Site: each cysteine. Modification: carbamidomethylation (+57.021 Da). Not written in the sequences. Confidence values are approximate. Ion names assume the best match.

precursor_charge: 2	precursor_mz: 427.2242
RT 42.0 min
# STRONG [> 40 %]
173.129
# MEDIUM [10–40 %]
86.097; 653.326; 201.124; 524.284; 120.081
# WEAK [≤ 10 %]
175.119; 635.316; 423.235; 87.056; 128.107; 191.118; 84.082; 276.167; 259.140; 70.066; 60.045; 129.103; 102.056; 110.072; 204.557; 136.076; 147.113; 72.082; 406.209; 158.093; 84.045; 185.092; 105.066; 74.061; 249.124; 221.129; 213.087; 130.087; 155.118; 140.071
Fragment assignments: 175.12 y1, 276.17 y2, 423.24 y3, 524.28 y4, 653.33 y5, 201.12 b2, 158.09 y1-17, 259.14 y2-17, 406.21 y3-17, 635.32 y5-18, 60.05 a1, 173.13 a2, 221.13 TF-28 internal, 249.12 TF internal, 74.06 imm T, 84.05 imm E-18, 86.10 imm L/I, 102.06 imm E, 120.08 imm F
Match: SIETFTR
Assignment confidence: secure, 99%
Other possibilities: none close
Modified residues: none | Calculated monoisotopic mass: 852.4341 Da | Share of listed intensity explained: 85% | Neutral mass: 852.434 Da | Residues whose order the peaks leave open: S1-I2

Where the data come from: The digest was prepared with trypsin. Data were collected on Q Exactive.